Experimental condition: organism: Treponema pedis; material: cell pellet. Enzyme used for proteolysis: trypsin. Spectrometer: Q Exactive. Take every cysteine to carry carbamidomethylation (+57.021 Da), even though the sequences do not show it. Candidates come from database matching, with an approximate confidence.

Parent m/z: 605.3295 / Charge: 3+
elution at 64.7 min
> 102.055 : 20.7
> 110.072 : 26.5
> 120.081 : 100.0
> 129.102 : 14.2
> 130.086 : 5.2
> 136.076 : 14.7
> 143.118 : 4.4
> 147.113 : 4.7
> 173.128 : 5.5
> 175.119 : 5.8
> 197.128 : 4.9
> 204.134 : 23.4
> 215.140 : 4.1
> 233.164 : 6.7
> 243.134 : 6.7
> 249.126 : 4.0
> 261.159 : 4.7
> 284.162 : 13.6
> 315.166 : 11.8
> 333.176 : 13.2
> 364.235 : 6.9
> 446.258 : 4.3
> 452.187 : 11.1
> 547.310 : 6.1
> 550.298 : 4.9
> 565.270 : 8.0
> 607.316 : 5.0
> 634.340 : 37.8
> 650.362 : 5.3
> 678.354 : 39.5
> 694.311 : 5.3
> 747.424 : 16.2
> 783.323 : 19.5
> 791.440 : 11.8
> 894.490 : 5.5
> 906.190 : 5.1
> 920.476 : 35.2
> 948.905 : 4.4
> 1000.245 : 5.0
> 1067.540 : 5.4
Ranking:
1. IIHGEGALEFLSTLEGK (almost certain)
PTMs: none; Theoretical neutral mass: 1812.9622 Da; Error: +2.5 ppm; Intensity explained: 80%; Bond coverage: 13 of 16; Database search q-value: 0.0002; From protein: Iron-containing alcohol dehydrogenase (TPE_0336, S5ZJU8); Precursor neutral mass: 1812.967 Da
Fragment assignments: y1 at 147.113, y2 at 204.134, y3 at 333.176, y4 at 446.258, y5 at 547.310, y6 at 634.340, y7 at 747.424, y8 at 894.490, b3 at 364.235, b5 at 550.298, b6 at 607.316, b7 at 678.354, b8 at 791.440, b9 at 920.476, b10 at 1067.540, y1-H2O at 129.102, y1-NH3 at 130.086, y3-H2O at 315.166, a7 at 650.362, int(TL-H2O) at 197.128, int(TL) at 215.140, int(FL-CO) at 233.164, int(LE) at 243.134, int(FL) at 261.159, immonium E at 102.055, immonium H at 110.072, immonium F at 120.081